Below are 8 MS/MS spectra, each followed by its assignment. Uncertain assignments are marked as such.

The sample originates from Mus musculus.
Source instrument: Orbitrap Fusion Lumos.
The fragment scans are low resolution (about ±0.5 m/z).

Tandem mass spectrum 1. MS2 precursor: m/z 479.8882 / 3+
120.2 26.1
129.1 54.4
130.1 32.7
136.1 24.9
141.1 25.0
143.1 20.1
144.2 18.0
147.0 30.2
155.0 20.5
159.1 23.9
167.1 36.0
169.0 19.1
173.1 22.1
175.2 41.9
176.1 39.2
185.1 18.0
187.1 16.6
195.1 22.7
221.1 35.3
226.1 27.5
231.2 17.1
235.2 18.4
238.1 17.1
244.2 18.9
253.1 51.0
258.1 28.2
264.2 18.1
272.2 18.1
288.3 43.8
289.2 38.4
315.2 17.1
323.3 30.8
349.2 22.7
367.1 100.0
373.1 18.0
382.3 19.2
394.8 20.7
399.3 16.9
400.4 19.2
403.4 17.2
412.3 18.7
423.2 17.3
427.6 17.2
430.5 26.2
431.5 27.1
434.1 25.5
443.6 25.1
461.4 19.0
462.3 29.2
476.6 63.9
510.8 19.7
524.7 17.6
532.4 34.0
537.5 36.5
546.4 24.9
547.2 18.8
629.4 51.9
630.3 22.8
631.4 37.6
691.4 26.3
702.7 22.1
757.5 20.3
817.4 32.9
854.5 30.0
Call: FTAS[+79.9663]PPKPQDGGR (confidence 0.95)
Precursor mass error: -1.5 ppm
Cleavages seen: 6 of 12
Order not fixed by the main ion series: F1-S4, Q9-G12
Interpreted peaks:
120.2: imm. F
175.2: y1
221.1: a2
231.2: b2-H2O
272.2: y3-NH3
315.2: y6²⁺
476.6: y9²⁺
532.4: y5
629.4: y6
630.3: y6 13C
757.5: y7
854.5: y8

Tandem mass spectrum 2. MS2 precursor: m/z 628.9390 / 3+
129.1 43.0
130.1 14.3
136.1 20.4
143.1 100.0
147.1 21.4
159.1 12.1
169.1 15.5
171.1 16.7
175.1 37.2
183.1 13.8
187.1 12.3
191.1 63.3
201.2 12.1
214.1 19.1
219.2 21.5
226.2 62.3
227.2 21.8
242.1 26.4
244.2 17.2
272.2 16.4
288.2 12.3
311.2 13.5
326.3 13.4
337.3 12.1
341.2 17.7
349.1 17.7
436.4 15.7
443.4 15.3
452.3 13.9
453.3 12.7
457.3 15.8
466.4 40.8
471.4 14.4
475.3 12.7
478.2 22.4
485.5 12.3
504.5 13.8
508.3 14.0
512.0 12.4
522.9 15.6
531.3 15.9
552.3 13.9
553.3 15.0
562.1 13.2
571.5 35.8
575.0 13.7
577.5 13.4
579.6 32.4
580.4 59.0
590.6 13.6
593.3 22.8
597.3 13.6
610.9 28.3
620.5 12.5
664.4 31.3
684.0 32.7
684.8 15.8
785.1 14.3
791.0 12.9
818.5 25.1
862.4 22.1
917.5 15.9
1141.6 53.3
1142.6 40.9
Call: SMSDPKPLS[+79.9663]PTADESSR (confidence 0.85); else SMS[+79.9663]DPKPLSPTADESSR (confidence 0.10)
Precursor mass error: -1.1 ppm
Cleavages seen: 8 of 16
Order not fixed by the main ion series: S1-M2, S3-K6, P7-S9, P10-T11
Interpreted peaks under the best match:
175.1: y1
191.1: a2
201.2: b2-H2O
219.2: b2
244.2: y2-H2O
288.2: b3-H2O
349.1: y3
466.4: y9-H3PO4²⁺
478.2: y4
512.0: b10-H3PO4²⁺
522.9: y10-H3PO4²⁺
571.5: y11-H3PO4²⁺ or y10²⁺
593.3: y5
620.5: y11²⁺
664.4: y6
785.1: y15-H3PO4²⁺
862.4: y8
1141.6: y11-H3PO4
1142.6: y11-H3PO4 13C

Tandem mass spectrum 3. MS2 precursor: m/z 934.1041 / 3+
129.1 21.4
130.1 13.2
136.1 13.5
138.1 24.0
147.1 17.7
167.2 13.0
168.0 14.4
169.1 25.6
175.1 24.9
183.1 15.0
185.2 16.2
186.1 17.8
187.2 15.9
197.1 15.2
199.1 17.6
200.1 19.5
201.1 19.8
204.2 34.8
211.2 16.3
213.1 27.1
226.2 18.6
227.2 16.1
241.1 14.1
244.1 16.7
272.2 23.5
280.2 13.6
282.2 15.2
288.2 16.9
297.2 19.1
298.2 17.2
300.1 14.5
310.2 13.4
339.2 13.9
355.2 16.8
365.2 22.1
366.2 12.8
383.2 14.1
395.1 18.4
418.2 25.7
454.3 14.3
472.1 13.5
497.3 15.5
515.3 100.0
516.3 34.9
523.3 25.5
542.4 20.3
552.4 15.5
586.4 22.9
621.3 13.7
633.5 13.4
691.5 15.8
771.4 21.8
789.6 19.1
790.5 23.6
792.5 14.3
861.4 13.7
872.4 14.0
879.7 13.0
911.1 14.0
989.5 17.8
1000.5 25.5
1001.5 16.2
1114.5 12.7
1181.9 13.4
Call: AAAT[+79.9663]PEPAVAQPDSTALEGATGQAPPSSK (confidence 0.98)
Precursor mass error: -2.1 ppm
Cleavages seen: 9 of 28
Order not fixed by the main ion series: A1-T4, P5-E6, P7-E18, G19-A20, G22-Q23, P26-S28
Interpreted peaks:
129.1: y1-H2O
147.1: y1
186.1: a3
297.2: b4-H3PO4
395.1: b4
418.2: y4
497.3: y5-H2O
515.3: y5
516.3: y5 13C
523.3: b6-H3PO4
586.4: y6
621.3: b6
691.5: b8-H3PO4
771.4: y8
790.5: b9-H3PO4
861.4: b10-H3PO4
872.4: y9
989.5: b11-H3PO4
1000.5: y11
1001.5: y11 13C

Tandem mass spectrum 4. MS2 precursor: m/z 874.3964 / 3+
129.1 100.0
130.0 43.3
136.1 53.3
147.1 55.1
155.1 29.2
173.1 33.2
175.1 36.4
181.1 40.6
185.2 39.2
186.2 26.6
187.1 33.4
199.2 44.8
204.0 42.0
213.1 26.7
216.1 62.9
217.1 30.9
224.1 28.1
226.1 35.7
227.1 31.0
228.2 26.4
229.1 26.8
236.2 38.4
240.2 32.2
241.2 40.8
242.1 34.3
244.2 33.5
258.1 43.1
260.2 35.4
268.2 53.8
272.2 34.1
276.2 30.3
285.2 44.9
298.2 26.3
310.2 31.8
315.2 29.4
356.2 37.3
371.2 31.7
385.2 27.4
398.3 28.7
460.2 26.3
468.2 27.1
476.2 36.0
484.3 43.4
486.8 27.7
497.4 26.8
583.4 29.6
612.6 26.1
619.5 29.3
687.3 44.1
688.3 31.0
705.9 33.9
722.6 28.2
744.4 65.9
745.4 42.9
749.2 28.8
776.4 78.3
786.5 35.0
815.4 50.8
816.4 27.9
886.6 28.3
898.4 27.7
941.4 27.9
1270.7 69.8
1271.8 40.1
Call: no peptide assigned

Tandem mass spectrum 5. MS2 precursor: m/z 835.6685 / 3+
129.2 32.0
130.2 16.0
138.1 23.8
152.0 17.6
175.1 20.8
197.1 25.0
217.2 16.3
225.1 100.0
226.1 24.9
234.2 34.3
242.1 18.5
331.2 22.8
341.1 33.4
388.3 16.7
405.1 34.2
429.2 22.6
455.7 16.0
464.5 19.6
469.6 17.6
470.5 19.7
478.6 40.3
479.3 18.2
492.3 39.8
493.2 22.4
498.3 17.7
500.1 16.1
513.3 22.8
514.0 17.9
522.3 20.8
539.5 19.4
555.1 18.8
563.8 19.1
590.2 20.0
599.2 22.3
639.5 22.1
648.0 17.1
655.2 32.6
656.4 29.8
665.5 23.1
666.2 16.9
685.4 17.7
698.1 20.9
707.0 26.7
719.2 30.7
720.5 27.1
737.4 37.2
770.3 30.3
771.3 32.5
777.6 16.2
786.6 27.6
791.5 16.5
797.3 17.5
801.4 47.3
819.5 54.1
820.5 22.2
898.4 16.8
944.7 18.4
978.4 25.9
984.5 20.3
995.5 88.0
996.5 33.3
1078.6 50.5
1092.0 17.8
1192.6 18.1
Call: HSGFSTSDHS[+79.9663]TANTPQDYSGNSK (confidence 0.40); else HSGFSTSDHST[+79.9663]ANTPQDYSGNSK (confidence 0.20); else HSGFSTSDHSTANT[+79.9663]PQDYSGNSK (confidence 0.15); else HSGFS[+79.9663]TSDHSTANTPQDYSGNSK (confidence 0.10)
Interpreted peaks under the best match:
129.2: y1-H2O
197.1: a2
217.2: y2-NH3
225.1: b2
234.2: y2
331.2: y3-NH3
405.1: y4
429.2: b4
478.6: b9²⁺
492.3: y5
513.3: b10-H3PO4²⁺
563.8: b11-H3PO4²⁺
599.2: b6-H2O or b12-H3PO4²⁺
639.5: b12-H2O²⁺ or b18-H3PO4³⁺
655.2: y6
707.0: b14-H3PO4²⁺
770.3: y7
801.4: b8-H2O
819.5: b16-H3PO4²⁺ or b8
898.4: y8
978.4: y9-NH3
995.5: y9
996.5: y9 13C
1092.0: y21-H3PO4²⁺

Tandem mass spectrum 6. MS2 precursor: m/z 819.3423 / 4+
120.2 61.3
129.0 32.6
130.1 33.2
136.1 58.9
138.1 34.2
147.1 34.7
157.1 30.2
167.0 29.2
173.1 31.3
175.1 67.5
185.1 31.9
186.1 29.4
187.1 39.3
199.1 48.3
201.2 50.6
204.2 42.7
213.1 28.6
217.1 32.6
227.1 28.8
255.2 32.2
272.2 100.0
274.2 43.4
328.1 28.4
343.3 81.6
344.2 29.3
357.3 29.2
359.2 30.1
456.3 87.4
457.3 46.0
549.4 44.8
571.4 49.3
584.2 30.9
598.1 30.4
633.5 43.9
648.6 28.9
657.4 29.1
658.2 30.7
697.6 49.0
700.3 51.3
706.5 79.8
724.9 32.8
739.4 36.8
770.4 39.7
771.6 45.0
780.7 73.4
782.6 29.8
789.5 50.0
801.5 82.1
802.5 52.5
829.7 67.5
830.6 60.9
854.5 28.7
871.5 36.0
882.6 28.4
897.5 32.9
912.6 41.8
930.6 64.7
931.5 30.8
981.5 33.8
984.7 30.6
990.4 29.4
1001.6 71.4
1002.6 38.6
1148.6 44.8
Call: no peptide assigned

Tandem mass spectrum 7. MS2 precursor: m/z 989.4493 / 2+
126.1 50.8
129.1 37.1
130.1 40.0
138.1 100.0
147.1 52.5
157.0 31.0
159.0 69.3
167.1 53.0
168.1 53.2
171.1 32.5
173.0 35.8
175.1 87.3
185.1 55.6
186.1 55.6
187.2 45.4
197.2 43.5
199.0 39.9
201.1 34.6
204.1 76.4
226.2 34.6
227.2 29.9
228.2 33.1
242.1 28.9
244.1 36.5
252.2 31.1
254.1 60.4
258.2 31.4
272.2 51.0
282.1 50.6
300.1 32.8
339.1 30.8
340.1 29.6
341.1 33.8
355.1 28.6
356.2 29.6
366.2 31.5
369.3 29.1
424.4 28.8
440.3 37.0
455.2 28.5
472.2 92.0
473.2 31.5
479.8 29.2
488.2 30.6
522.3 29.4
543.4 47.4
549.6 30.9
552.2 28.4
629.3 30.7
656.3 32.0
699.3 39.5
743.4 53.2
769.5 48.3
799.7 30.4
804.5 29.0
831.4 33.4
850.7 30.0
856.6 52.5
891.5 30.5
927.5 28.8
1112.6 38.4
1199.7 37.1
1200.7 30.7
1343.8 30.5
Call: SADS[+79.9663]PPGSSGQALSLAPAER (confidence 0.95)
Precursor mass error: -0.0 ppm
Cleavages seen: 12 of 19
Order not fixed by the main ion series: S1-A2, D3-S4, G7-S8, G10-Q11, P17-E19
Interpreted peaks:
159.0: b2
175.1: y1
440.3: b5-H3PO4
455.2: y4-NH3
472.2: y4
473.2: y4 13C
543.4: y5
656.3: y6
743.4: y7
769.5: y16²⁺
856.6: y8
927.5: y9
1112.6: y11
1199.7: y12
1200.7: y12 13C
1343.8: y14

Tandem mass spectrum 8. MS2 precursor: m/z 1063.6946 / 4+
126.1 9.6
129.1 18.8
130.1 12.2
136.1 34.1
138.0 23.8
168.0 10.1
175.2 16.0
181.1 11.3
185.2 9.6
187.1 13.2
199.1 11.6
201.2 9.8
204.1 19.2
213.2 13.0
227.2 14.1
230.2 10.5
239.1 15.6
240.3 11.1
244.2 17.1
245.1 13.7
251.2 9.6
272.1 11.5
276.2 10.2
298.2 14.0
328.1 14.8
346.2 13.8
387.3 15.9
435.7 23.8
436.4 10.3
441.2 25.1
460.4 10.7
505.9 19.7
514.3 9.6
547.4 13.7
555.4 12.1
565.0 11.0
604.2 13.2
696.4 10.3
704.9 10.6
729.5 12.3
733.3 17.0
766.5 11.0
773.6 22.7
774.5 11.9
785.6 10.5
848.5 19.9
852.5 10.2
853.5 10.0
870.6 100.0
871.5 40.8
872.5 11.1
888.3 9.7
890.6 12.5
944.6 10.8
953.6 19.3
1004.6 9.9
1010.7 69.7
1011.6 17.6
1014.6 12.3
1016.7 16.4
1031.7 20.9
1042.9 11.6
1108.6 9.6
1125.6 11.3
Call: no reliable match